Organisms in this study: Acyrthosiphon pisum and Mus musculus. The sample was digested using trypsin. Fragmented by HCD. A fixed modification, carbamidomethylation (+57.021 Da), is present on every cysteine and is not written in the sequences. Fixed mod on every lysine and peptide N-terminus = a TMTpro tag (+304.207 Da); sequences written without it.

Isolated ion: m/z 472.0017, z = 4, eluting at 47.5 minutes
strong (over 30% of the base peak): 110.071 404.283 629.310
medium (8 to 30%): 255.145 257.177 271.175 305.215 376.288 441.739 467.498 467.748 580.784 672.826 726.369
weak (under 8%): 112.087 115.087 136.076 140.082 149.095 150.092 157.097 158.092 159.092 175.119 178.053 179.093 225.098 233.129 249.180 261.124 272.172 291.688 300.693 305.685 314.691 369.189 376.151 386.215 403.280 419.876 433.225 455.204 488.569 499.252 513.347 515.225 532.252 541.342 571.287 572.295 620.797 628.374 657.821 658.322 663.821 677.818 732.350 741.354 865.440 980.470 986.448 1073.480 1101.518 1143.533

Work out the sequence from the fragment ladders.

Precursor: m/z 472.0017; charge: 4+; neutral mass: 1883.978 Da.

y ions, from the C-terminus, starting at water plus a proton (19.018):
y1 175.119: +156.101 = R
y2 272.172: +97.053 = P
y3 386.215: +114.043 = N
y4 572.295: +186.080 = W
y5 629.310: +57.015 = G
y6 726.369: +97.059 = P
Subtracting the last y ion from MH+: 1158.62 = a stretch that the mass alone does not identify

b series, read from the N-terminus, starting from a proton (1.007):
b1 404.283: +403.276 = V with the terminal +304.21
b2 541.342: +137.059 = H
b3 628.374: +87.032 = S

Between the cleavages of b 628.374 and y 726.369, by the precursor mass: 531.25 = a stretch that the mass alone does not identify

Reading, N- to C-terminus: VHS[531.25]PGWNPR (unresolved stretches are given as masses).

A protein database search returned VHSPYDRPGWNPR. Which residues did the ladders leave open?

531.25 = PYDR (calculated 531.244)
Peptide mass: 1883.972 Da (calculated).

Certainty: 99%
Annotated peaks:
m/z 175.119: y1
m/z 272.172: y2
m/z 386.215: y3
m/z 572.295: y4
m/z 629.310: y5
m/z 726.369: y6
m/z 441.739: y7++
m/z 499.252: y8++
m/z 580.784: y9++
m/z 419.876: y10+++
m/z 672.826: y11++
m/z 741.354: y12++
m/z 404.283: b1
m/z 541.342: b2
m/z 271.175: b2++
m/z 628.374: b3
m/z 314.691: b3++
m/z 158.092: y1-NH3
m/z 255.145: y2-NH3
m/z 369.189: y3-NH3
m/z 865.440: y7-NH3
m/z 433.225: y7-NH3++
m/z 980.470: y8-NH3
m/z 1143.533: y9-NH3
m/z 620.797: y10-NH3++
m/z 663.821: y11-H2O++
m/z 732.350: y12-H2O++
m/z 305.685: b3-H2O++
m/z 376.288: a1
m/z 513.347: a2
m/z 467.498: precursor-H2O++++
m/z 467.748: precursor-NH3++++
m/z 225.098: int HS
m/z 233.129: int PY-CO
m/z 261.124: int PY
m/z 376.151: int PYD
m/z 455.204: int PGWN
m/z 532.252: int PYDR
m/z 110.071: imm(H)
m/z 112.087: imm(R-NH3)
m/z 136.076: imm(Y)
m/z 159.092: imm(W)
m/z 305.215: tag ion